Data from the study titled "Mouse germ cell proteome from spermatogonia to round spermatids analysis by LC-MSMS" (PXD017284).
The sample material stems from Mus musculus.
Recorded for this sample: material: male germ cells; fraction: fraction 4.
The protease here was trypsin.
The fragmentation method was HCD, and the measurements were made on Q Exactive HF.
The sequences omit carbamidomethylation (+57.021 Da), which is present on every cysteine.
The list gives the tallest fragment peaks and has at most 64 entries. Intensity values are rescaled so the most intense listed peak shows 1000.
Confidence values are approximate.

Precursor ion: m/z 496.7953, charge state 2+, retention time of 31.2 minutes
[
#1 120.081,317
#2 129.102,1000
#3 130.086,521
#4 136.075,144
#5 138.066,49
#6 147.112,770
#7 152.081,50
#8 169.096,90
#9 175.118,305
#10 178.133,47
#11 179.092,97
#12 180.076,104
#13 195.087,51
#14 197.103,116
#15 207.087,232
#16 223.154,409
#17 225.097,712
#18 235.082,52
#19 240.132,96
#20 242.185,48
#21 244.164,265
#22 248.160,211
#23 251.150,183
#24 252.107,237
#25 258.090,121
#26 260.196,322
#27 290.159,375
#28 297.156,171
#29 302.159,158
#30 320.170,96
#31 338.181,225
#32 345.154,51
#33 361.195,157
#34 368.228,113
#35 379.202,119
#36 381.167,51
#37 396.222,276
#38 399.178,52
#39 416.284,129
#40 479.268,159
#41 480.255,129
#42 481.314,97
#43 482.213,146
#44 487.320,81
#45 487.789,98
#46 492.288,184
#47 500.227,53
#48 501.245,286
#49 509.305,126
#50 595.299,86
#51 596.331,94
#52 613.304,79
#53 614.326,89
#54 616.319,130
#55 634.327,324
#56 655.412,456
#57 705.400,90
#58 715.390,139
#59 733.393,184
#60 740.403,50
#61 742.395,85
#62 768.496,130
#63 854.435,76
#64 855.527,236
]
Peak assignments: y1-H2O = 129.102; y1 = 147.112; b2 = 225.097; y1-NH3 = 130.086; y7 = 655.412; b7 = 634.327; y2 = 260.196; internal PAAGV = 396.222; y5++ = 244.164; y9 = 855.527; b2-H2O = 207.087; b3 = 338.181; b8 = 733.393; internal PAAG = 297.156; b8-H2O = 715.390; b7-H2O = 616.319; y8 = 768.496; y4 = 416.284; internal PAAGVL = 509.305; a2 = 197.103; precursor-H2O++ = 487.789; b3-H2O = 320.170; internal PAA = 240.132; internal PA = 169.096; a8 = 705.400; y5 = 487.320; y2-H2O = 242.185
Candidates, best first:
#1 HSLPAAGVLK (confidence 0.99)
Theoretical neutral mass: 991.5815 Da | Precursor error: -5.5 ppm | Bonds covered: 8 of 9 | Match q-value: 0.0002 | Source protein: FYVE, RhoGEF and PH domain-containing protein 6 (Fgd6, Q69ZL1) | Organism: Mus musculus | Precursor neutral mass: 991.576 Da | Residues whose order the peaks leave open: P4-A5